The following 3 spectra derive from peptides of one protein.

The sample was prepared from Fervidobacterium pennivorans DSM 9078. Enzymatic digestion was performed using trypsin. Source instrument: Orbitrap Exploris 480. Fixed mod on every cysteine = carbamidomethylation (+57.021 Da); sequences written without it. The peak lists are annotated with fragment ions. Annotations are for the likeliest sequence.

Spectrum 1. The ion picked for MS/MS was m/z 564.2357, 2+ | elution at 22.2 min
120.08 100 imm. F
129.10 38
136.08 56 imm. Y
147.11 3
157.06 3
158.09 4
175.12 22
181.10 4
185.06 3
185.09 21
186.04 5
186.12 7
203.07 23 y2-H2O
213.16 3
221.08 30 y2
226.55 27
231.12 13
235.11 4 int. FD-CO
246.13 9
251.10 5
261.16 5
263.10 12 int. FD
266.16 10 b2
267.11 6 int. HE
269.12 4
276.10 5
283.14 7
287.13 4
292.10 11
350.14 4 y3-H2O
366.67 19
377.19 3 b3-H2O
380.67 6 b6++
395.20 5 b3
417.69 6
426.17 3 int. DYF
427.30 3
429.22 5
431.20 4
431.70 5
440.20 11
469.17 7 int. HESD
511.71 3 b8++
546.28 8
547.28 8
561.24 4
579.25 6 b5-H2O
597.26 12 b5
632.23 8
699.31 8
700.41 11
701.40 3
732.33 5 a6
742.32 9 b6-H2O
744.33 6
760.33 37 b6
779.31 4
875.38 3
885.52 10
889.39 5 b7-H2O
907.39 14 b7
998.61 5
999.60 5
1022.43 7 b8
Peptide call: KHESDYFDS - 99%

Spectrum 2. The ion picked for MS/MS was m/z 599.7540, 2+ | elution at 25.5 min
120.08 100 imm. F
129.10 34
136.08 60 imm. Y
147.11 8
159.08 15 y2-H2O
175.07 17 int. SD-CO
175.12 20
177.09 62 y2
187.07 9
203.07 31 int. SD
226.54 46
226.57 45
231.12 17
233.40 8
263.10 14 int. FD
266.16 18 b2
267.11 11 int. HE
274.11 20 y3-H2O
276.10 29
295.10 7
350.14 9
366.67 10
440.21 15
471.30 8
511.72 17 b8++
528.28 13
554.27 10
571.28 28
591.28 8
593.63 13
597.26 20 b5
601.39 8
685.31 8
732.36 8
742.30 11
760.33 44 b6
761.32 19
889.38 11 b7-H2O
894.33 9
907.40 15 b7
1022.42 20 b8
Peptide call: KHESDYFDSA - 99%

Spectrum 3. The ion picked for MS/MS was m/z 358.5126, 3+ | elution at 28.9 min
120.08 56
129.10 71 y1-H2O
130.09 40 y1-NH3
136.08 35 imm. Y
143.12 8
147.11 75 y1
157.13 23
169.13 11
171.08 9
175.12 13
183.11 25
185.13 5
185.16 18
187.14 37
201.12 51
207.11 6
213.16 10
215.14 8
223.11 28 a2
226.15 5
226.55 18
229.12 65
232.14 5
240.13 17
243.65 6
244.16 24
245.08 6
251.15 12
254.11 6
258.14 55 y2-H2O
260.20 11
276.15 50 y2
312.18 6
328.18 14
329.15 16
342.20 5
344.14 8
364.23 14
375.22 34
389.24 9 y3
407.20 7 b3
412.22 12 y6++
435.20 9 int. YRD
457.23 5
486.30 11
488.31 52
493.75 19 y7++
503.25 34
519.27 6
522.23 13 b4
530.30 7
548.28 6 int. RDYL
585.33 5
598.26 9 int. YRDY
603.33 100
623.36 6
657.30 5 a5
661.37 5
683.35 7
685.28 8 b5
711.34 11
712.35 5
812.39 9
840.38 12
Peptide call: SYRDYLEK - 99%

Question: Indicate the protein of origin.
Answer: Glycine--tRNA ligase beta subunit (glyS, H9UCQ5).

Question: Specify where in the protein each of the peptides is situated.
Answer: SYRDYLEK (195-202), KHESDYFDS (571-579), KHESDYFDSA (571-580).

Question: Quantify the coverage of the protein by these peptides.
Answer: 18 of the 670 residues, or 3%.